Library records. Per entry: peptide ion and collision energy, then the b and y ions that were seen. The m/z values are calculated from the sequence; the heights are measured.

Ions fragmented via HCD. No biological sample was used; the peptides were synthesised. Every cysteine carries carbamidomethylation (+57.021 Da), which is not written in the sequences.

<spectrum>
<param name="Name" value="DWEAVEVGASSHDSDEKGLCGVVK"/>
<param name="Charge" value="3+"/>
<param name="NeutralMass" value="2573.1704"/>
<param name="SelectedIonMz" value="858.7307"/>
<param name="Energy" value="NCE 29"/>
<mz>147.113 246.181 302.114 431.156 502.193 562.302 601.262 722.348 732.407 765.865 809.380 844.899 860.502 873.410 922.944 987.465 1037.000 1072.518 1137.039 1191.604 1306.631 1530.722</mz>
<i>130 90 999 699 699 110 240 120 200 90 210 200 70 759 370 819 340 410 300 150 100 90</i>
<annotation>"y1" "y2" "b2" "b3" "b4" "y5" "b5" "y13(2+)" "y7" "y14(2+)" "y15(2+)" "y16(2+)" "y8" "y17(2+)" "y18(2+)" "y19(2+)" "y20(2+)" "y21(2+)" "y22(2+)" "y11" "y12" "y14"</annotation>
</spectrum>

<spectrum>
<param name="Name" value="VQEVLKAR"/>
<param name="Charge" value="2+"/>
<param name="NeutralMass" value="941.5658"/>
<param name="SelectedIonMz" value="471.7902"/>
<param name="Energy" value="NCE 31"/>
<mz>175.119 228.134 246.156 293.705 349.216 357.177 358.227 374.251 422.256 456.245 487.335 586.404 715.446 843.505</mz>
<i>110 300 60 20 40 150 30 110 150 20 240 290 999 130</i>
<annotation>"y1" "b2" "y2" "y5(2+)" "b6(2+)" "b3" "y6(2+)" "y3" "y7(2+)" "b4" "y4" "y5" "y6" "y7"</annotation>
</spectrum>

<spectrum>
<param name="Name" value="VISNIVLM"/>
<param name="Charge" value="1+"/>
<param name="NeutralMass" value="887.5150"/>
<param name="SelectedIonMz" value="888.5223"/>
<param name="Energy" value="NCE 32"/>
<mz>213.160 263.142 300.192 414.235 527.319 626.387</mz>
<i>120 170 230 999 889 230</i>
<annotation>"b2" "y2" "b3" "b4" "b5" "b6"</annotation>
</spectrum>

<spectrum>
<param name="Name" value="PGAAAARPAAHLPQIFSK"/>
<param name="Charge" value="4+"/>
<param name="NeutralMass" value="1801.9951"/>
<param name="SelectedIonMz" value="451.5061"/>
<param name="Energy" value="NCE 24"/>
<mz>147.113 155.081 226.119 234.145 297.156 298.169 324.510 360.208 362.205 368.193 381.213 382.214 394.556 416.750 417.733 437.242 474.937 486.262 494.297 502.956 523.960 526.635 542.804 550.314 552.970 569.321 604.843 622.356 655.360 711.902 718.412 719.409 753.931 789.449 832.493 834.458</mz>
<i>40 40 40 30 20 30 350 659 310 10 30 20 10 110 120 120 70 999 90 20 10 30 220 100 20 440 30 40 30 40 20 659 10 30 40 110</i>
<annotation>"y1" "b2" "b3" "y2" "b4" "b7(2+)" "b11(3+)" "y6(2+)" "b12(3+)" "b5" "y3" "b9(2+)" "b13(3+)" "y7(2+)" "b10(2+)" "b14(3+)" "b15(3+)" "b11(2+)" "y4" "y14(3+)" "b16(3+)" "y15(3+)" "b12(2+)" "y16(3+)" "b17(3+)" "y17(3+)" "y11(2+)" "y5" "b14(2+)" "b15(2+)" "y13(2+)" "y6" "y14(2+)" "y15(2+)" "y7" "b10"</annotation>
</spectrum>